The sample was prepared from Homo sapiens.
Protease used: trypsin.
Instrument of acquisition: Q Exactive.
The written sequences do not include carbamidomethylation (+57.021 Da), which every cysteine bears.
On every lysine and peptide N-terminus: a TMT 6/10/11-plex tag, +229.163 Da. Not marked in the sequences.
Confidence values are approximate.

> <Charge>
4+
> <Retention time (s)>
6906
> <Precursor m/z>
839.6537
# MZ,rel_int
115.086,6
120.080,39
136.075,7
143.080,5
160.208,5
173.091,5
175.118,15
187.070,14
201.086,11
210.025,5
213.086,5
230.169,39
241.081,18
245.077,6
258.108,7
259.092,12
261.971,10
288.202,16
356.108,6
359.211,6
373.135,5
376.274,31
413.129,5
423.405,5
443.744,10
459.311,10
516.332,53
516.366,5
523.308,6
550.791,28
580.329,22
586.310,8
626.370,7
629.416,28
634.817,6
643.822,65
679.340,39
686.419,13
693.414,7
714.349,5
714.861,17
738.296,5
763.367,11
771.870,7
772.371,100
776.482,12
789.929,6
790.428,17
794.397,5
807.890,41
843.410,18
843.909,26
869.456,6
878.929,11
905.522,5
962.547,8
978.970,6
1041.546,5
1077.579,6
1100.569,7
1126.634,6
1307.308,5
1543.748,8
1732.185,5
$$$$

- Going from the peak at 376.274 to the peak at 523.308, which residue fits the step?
  The gap is 147.034, which matches methionine (M) with oxidation, residue mass 147.035.

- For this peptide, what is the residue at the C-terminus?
  Lysine (K)

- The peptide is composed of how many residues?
  Number of residues: 27.

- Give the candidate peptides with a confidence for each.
  LREEEVDADAADAAAAEEEDGEFLGM[Oxidation]K
Probability correct: 0.99

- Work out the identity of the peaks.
  b(12)++ = 772.371 | b(9)++ = 643.822 | y(3)-CH4SO = 516.332 | b(13)++ = 807.890 | b(10)++ = 679.340 | tag ion = 230.169 | immonium F = 120.080 | y(1) = 376.274 | y(4)-CH4SO = 629.416 | b(7)++ = 550.791 | b(14)++ M+1 = 843.909 | y(3) = 580.329 | int(EE-H2O) = 241.081 | b(14)++ = 843.410 | b(11)++ = 714.861 | int(DA) = 187.070 | int(EE) = 259.092 | y(5)-CH4SO = 776.482 | b(12)-H2O++ = 763.367 | b(15)++ = 878.929 | int(AE) = 201.086 | y(2)-CH4SO = 459.311 | b(5)++ = 443.744 | y(7)-CH4SO = 962.547 | b(8)++ = 586.310 | b(12) = 1543.748 | b(7) = 1100.569 | y(4) = 693.414 | int(ADA) = 258.108 | int(ED) = 245.077 | y(2) = 523.308 | y(8)-CH4SO = 1077.579 | b(17)++ = 978.970 | b(5)-NH3 = 869.456 | b(9)-H2O++ = 634.817 | int(AA-CO) = 115.086 | int(AE-CO) = 173.091 | int(DADA) = 373.135 | int(AA) = 143.080 | y(6)-CH4SO = 905.522

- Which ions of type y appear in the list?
  y1, y2, y3 and y4.

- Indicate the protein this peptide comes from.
  Protein YIPF3 (YIPF3, Q9GZM5), residues 57 to 83.

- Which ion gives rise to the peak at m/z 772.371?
  The peak at m/z 772.371 comes from b(12)++, that is, the first 12 residues (LREEEVDADAAD), charge 2+.

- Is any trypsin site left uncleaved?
  Yes: after R2 (1 in all).